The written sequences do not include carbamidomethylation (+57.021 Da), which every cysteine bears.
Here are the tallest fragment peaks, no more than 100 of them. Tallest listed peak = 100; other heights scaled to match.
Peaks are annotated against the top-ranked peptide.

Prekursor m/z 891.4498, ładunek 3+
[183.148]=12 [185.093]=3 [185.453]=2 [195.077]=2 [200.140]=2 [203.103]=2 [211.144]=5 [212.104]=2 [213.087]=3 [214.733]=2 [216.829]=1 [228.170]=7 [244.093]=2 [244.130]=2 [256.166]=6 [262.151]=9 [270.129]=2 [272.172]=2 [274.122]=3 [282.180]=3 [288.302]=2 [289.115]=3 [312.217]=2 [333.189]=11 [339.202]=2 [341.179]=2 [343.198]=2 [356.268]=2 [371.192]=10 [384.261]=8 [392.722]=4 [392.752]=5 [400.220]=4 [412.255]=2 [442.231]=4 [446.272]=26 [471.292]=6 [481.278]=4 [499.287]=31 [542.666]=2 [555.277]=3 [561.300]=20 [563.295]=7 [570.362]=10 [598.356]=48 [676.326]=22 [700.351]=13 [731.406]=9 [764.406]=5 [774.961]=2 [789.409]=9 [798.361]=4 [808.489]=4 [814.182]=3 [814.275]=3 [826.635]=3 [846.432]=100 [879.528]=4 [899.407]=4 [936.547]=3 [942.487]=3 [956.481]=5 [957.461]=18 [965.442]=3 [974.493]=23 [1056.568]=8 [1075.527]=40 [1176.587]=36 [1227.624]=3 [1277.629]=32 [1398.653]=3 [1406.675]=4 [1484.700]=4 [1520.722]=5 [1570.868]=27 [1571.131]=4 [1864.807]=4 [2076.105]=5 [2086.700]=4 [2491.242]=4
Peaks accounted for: y2 +SR = 262.15; y3 +A = 333.19; y4 +L = 446.27; y5 +D = 561.30; y6 +D = 676.33; y7 +L = 789.41; y8 +G = 846.43; y9 +Q = 974.49; y10 +T = 1075.53; y11 +T = 1176.59; y12 +T = 1277.63; y13 +E = 1406.68; y14 +N = 1520.72; b3 +VDK = 343.20; b4 +G = 400.22; b5 +V = 499.29; b6 +V = 598.36; b8 +PL = 808.49; b9 +A = 879.53; b10 +G = 936.55; y9-H2O = 956.48; y9-NH3 = 957.46; b5-H2O = 481.28; b7-H2O²⁺ = 339.20; a5 = 471.29; a6 = 570.36; PL-CO internal = 183.15; TT-H2O internal = 185.09; TT internal = 203.10; PL internal = 211.14; NE internal = 244.09; DK internal = 244.13; GVV internal = 256.17; PLA internal = 282.18; KGVV internal = 384.26; PLAGTD internal = 555.28
Best match: VDKGVVPLAGTDNETTTQGLDDLASR 98%
Modifications: none | Elemental formula: C111H186N32O44 | Cleavages seen: 20 of 25 | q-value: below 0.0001 | Source protein: Fructose-bisphosphate aldolase (P53442) | Residues: 109-134 | Neutral mass: 2671.328 Da | Residues the ladder does not order: V1-K3, P7-L8, T11-D12, S25-R26

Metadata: Species sampled: Schistosoma mansoni. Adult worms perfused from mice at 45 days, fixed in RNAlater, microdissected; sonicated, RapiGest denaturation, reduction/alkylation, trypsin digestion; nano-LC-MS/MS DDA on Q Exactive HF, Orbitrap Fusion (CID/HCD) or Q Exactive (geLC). Conditions of this sample: material: esophageal fragment; time: adult, 45 days after mouse infection. Proteins were subjected to digestion with trypsin.